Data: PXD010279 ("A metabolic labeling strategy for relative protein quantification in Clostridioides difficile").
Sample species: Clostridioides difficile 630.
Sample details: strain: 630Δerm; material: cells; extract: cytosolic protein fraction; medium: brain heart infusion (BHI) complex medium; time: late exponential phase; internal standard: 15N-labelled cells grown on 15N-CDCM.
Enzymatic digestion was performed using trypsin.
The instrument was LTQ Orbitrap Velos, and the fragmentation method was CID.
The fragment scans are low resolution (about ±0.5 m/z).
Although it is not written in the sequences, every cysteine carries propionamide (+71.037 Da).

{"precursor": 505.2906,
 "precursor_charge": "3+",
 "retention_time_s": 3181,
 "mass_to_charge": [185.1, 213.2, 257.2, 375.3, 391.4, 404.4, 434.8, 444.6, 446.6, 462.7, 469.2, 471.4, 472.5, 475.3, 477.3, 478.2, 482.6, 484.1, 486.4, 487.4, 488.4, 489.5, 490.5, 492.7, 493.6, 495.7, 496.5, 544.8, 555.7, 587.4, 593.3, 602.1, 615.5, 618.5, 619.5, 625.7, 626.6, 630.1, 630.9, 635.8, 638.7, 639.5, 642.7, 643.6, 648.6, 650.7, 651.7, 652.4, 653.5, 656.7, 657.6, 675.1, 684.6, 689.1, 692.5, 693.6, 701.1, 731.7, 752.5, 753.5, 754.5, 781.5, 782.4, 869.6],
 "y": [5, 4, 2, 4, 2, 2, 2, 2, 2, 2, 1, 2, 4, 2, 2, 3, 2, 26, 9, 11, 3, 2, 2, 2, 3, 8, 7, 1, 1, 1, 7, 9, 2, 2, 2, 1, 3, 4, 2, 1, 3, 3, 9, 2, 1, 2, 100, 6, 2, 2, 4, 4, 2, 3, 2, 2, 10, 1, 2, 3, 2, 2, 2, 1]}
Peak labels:
- a2, 185.1
- b2, 213.2
- y8++, 487.4
- y10++, 602.1
- y5, 618.5
- y11-H2O++ or y11-NH3++, 642.7
- y11++, 651.7
- y12++, 701.1
Best match: LVVNDINKVDKEK (high, 99%)
Mass error: -0.8 ppm | Intensity explained: 48% | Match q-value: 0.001 | Residues the ladder does not order: N4-D5, I6-K8, V9-K13